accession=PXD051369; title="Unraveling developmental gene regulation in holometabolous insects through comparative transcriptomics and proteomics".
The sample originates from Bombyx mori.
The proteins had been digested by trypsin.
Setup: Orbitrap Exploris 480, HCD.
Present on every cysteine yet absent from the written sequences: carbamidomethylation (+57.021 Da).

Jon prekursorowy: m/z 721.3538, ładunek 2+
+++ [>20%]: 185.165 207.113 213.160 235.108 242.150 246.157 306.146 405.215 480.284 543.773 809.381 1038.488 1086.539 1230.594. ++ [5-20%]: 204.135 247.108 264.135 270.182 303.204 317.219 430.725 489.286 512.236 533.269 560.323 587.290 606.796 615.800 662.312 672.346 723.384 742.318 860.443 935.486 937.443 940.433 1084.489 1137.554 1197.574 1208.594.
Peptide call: QYNTPVNIYSDK (0.60)
Precursor neutral mass: 1440.693 Da
Assignments:
mz,ion
264.135,a2
512.236,y4
935.486,y8
Likely interfering peptide: VIGSPEHYAWGVK, 2+, precursor 721.88. Ions: b2 213.160, b3 270.182, y3 303.204, y4 489.286, y5 560.323, y6 723.384, y7 860.443, y9 1086.539, b11 1197.574, y11 1230.594